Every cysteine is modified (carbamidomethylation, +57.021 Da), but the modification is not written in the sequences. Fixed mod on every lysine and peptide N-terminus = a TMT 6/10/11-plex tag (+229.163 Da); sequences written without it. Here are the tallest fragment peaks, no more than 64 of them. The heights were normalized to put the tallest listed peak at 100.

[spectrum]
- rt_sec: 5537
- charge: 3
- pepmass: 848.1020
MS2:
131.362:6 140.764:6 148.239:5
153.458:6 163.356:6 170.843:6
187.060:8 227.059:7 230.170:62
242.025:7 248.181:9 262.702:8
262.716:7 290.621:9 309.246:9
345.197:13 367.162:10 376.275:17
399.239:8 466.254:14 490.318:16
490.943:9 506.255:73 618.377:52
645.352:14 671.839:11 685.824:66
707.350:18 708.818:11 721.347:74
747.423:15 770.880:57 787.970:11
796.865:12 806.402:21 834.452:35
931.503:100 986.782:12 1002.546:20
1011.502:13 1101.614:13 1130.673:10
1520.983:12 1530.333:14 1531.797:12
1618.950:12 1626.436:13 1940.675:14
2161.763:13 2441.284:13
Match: DSGRPPGDSSGQAVAPSEGANK (secure, 99%)
Modified residues: only the fixed ones; Chemical formula: C99[13C]8H174N30[15N]2O39; Explained intensity: 71%; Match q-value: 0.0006; Organism: Homo sapiens
Annotation:
* 376.275 = y_1
* 490.318 = y_2
* 618.377 = y_4
* 747.423 = y_5
* 834.452 = y_6
* 931.503 = y_7
* 466.254 = y_7(2+)
* 1002.546 = y_8
* 1101.614 = y_9
* 1531.797 = y_14
* 345.197 = b_1
* 645.352 = b_4
* 1011.502 = b_8
* 506.255 = b_8(2+)
* 685.824 = b_12(2+)
* 721.347 = b_13(2+)
* 770.880 = b_14(2+)
* 806.402 = b_15(2+)
* 367.162 = int PPGD
* 230.170 = whole tag

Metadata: The biological source of the sample is Homo sapiens. Experimental condition: material: lung tissue; clinical group: never-smoker lung adenocarcinoma without EGFR or ALK alteration; extract: tryptic peptides, high-pH reversed-phase fraction, global proteome; fraction: 15. For digestion, trypsin was used. Tandem mass spectra were obtained on Q Exactive by means of HCD fragmentation.